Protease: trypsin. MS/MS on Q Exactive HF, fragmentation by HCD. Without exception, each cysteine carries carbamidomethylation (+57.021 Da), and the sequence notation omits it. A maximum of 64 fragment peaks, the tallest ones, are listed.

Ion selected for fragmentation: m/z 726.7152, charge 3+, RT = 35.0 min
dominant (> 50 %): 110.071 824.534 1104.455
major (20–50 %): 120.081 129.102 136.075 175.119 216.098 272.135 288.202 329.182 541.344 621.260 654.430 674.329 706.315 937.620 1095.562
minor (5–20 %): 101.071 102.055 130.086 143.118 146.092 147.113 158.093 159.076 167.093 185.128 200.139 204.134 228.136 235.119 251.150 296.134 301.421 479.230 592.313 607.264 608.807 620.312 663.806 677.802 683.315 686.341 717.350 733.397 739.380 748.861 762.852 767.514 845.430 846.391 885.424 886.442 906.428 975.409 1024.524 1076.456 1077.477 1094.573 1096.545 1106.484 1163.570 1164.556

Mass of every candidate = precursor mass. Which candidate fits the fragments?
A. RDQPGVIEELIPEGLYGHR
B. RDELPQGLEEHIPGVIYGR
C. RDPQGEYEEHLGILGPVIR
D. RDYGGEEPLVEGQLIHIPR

RDPQGEYEEHLGILGPVIR, candidate C. b and y ions with a match: 3 for A, 3 for B, 15 for C and 2 for D.

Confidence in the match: 0.99
Peak labels: 101.071: imm. Q, 102.055: imm. E, 110.071: imm. H, 136.075: imm. Y, 158.093: y1-NH3, 175.119: y1, 251.150: int. HL, 272.135: b2, 288.202: y2, 479.230: b4-H2O, 541.344: y5, 621.260: b10²⁺, 654.430: y6, 677.802: b11²⁺, 683.315: b6, 706.315: b12²⁺, 762.852: b13²⁺, 767.514: y7, 824.534: y8, 937.620: y9, 975.409: b8, 1076.456: a9, 1104.455: b9